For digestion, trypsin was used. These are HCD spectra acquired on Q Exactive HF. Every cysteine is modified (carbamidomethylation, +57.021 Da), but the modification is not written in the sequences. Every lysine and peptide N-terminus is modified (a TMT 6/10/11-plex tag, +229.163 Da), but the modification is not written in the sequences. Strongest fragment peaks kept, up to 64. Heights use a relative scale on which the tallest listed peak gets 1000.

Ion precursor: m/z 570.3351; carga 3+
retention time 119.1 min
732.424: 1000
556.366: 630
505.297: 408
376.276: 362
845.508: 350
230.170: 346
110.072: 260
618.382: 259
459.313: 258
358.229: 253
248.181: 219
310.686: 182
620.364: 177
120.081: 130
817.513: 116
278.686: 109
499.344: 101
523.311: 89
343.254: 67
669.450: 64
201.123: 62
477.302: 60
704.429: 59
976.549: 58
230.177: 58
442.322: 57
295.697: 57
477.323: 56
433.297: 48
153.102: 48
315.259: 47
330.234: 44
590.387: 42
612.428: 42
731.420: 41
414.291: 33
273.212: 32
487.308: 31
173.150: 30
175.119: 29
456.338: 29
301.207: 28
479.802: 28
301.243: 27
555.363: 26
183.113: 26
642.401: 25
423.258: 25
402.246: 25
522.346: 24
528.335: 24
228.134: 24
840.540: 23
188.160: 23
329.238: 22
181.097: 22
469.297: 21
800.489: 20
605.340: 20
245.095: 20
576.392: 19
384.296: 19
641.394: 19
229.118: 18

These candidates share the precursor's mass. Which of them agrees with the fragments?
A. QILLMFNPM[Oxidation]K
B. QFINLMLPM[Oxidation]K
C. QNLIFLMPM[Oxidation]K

Answer: B
The matched b and y ions number 5 for A, 10 for B and 6 for C.

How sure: confident
Explained peaks: F immonium (120.081); int(IN) (228.134); intact tag (230.170); int(PM[Oxidation]) (245.095); y3-CH4SO++ (278.686); y3++ (310.686); a1+ (330.234); b1+ (358.229); y1+ (376.276); y2-CH4SO+ (459.313); a2+ (477.302); b2+ (505.297); y2+ (523.311); y3-CH4SO+ (556.366); a3+ (590.387); b3+ (618.382); y3+ (620.364); y4-CH4SO+ (669.450); a4+ (704.429); b4+ (732.424); y5-CH4SO+ (800.489); a5+ (817.513); b5+ (845.508); b6+ (976.549)